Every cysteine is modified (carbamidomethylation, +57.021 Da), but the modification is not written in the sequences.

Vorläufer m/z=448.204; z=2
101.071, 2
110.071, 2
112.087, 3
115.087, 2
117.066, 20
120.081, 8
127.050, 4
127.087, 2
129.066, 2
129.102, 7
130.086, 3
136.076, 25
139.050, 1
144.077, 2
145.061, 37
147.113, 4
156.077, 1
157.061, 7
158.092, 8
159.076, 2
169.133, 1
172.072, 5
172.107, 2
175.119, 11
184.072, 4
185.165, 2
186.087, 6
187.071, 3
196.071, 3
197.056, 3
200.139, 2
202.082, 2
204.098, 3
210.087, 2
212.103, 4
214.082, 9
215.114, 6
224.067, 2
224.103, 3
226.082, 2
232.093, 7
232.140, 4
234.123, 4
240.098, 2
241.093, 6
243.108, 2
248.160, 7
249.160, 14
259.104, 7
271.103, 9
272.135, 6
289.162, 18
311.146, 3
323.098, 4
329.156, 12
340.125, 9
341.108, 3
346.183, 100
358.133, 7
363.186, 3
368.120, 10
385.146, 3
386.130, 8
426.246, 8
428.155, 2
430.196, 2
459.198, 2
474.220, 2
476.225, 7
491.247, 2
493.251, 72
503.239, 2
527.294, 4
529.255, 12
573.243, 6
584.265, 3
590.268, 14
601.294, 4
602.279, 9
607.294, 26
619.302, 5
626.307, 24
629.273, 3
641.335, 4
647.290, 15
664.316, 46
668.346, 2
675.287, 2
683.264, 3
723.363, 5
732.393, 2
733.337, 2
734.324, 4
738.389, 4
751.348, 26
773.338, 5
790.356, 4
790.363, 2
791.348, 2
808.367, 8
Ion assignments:
y_1 +R	175.119
y_2 +G	232.140
y_3 +G	289.162
y_4 +G	346.183
y_5 +F	493.251
y_6 +N	607.294
y_7 +G	664.316
y_8 +S	751.348
y_9 +G	808.367
b_2 +SG	145.061
b_3 +S	232.093
y_1-NH3	158.092
y_2-NH3	215.114
y_3-NH3	272.135
y_4-NH3	329.156
y_5-NH3	476.225
y_6-NH3	590.268
y_7-NH3	647.290
y_8-H2O	733.337
y_8-NH3	734.324
y_9-H2O	790.356
y_9-NH3	791.348
b_2-H2O	127.050
b_3-H2O	214.082
b_4-H2O	271.103
b_5-H2O	385.146
b_5-NH3	386.130
a_2	117.066
a_3	204.098
internal GN-CO	144.077
internal GN	172.072
internal GSG-H2O	184.072
internal GSG	202.082
internal SGN-H2O	241.093
internal SGN	259.104
imm(R-NH3)	112.087
imm(F)	120.081
First choice: SGSGNFGGGR 99%
Formula: C35H54N14O14; Calculated mass: 894.3944 Da; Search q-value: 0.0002; Neutral mass: 894.393 Da; Residues the ladder does not order: none

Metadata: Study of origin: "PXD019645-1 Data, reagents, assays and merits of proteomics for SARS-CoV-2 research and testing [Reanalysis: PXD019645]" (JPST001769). Proteins were digested with trypsin. Source instrument: Orbitrap Fusion Lumos.